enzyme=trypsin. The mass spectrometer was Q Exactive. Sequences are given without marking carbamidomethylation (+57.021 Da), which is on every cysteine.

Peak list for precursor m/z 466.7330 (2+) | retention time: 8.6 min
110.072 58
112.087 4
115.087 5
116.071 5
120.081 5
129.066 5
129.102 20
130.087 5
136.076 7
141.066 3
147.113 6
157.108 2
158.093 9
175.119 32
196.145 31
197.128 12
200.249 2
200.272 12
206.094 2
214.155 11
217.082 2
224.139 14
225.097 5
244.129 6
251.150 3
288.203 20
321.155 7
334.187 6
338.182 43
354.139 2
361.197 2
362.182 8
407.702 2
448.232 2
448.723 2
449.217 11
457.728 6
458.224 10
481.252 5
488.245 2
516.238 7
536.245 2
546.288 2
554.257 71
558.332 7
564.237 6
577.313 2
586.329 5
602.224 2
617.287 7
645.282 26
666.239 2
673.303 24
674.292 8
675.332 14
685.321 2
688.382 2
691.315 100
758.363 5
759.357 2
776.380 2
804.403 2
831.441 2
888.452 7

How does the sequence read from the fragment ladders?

Precursor: m/z 466.7330; charge: 2+; neutral mass: 931.451 Da.

y ladder, starting at 19.018 for water plus a proton, read from the C-terminus:
y1 175.119: +156.101 = R
y2 338.182: +163.063 = Y
y4 554.257: +216.075 = a gap that may be D + T, or E + S (this step gives no order)
y5 691.315: +137.058 = H
y6 804.403: +113.088 = L/I
Last y ion to whole peptide (MH+): 128.06 = Q

Result: QLH[216.075]YR, incomplete where a mass is shown. Leu and Ile weigh the same, so both are written L.

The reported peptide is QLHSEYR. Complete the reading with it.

- SE: calculated 216.075, observed 216.075
The whole peptide comes to 931.451 Da, against 931.451 measured.

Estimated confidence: almost certain
Identified fragments: 691.315: y5, 554.257: y4, 110.072: imm. H, 338.182: y2, 175.119: y1, 673.303: y5-H2O, 224.139: b2-H2O, 214.155: a2, 449.217: b4-NH3, 458.224: parent-NH3^2+, 158.093: y1-NH3, 674.292: y5-NH3, 362.182: b3-NH3, 136.076: imm. Y, 321.155: y2-NH3, 457.728: parent-H2O^2+, 225.097: int(HS), 112.087: imm. R-NH3, 251.150: int(LH), 804.403: y6, 536.245: y4-H2O, 217.082: int(SE), 354.139: int(HSE), 448.232: b4-H2O, 157.108: y1-H2O, 361.197: b3-H2O
Apparently also in the isolation window: TREEELR (2+, m/z 466.74): 288.203: y2, 516.238: b4, 546.288: y4, 645.282: b5, 675.332: y5, 758.363: b6